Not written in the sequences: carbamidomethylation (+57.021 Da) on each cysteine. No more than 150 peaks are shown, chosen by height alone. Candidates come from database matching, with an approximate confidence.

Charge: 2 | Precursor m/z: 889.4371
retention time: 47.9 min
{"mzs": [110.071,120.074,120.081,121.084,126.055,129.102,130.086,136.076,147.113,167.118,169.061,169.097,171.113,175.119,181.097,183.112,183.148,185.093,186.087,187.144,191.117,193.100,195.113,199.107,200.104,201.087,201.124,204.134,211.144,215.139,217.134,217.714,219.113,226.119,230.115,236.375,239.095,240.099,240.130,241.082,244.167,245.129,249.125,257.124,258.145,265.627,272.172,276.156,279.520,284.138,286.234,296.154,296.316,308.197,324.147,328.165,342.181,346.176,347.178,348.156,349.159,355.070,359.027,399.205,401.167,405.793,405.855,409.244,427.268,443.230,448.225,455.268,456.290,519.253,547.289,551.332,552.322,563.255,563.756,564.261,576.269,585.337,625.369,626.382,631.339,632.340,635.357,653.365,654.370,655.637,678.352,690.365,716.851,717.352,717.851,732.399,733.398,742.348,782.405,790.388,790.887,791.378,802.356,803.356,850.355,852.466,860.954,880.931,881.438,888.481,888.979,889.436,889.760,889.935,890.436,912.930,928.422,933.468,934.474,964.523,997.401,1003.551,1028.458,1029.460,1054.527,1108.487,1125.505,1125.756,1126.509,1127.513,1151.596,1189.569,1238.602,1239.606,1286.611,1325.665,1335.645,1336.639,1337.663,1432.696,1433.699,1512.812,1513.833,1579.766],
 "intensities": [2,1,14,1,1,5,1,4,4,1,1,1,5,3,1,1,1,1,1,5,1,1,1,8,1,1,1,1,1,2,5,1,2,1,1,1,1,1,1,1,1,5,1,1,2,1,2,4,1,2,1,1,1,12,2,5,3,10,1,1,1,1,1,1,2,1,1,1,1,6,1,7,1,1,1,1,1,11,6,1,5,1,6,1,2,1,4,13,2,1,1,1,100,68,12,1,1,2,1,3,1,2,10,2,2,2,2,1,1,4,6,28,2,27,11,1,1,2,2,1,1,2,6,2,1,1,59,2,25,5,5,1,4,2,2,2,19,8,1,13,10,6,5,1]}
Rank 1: TPFPPLPPEPEGGGEEK (firm, 99%)
Calculated mass: 1776.8570 Da | Explained intensity: 81% | Backbone bonds with an ion: 10 of 16 | Source protein: Protein phosphatase Slingshot homolog 3 (SSH3, Q8TE77) | Taxon: Homo sapiens | Residues the ladder does not order: T1-P2, P8-E9, P10-E11, G12-E15
Annotation: 716.85 y14(2+); 717.35 y14(2+) isotope; 1125.51 y11; 889.44 parent(2+); 889.94 parent(2+) isotope; 1126.51 y11 isotope; 1335.65 y13; 120.08 immonium F; 653.37 b6; 1432.70 y14; 308.20 internal PPL; 717.85 y14(2+) 2nd isotope; 890.44 parent(2+) 2nd isotope; 563.26 y11(2+); 802.36 y8; 346.18 b3; 1433.70 y14 isotope; 199.11 b2; 1336.64 y13 isotope; 455.27 internal FPPL; 563.76 y11(2+) isotope; 1028.46 y10; 443.23 b4; 625.37 a6; 245.13 internal PF; 171.11 a2; 328.17 b3-18; 1127.51 y11 2nd isotope; 129.10 y1-18; 217.13 internal PF-28; 576.27 y6; 147.11 y1; 1238.60 y12; 635.36 b6-18; 276.16 y2; 790.39 y15(2+); 342.18 internal PFP; 258.15 y2-18; 654.37 b6 isotope; 803.36 y8 isotope; 1239.61 y12 isotope; 1029.46 y10 isotope; 880.93 parent-17(2+); 1579.77 y15; 347.18 b3 isotope; 1108.49 y11-17; 211.14 internal PL; 881.44 parent-17(2+) isotope; 790.89 y15(2+) isotope; 732.40 b7-18; 552.32 internal PFPPL; 733.40 b7-18 isotope; 564.26 y11(2+) 2nd isotope; 195.11 internal PP; 130.09 y1-17; 181.10 b2-18; 183.15 internal PL-28; 167.12 internal PP-28; 121.08 immonium F isotope

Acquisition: Sample: Homo sapiens. Ions fragmented via HCD.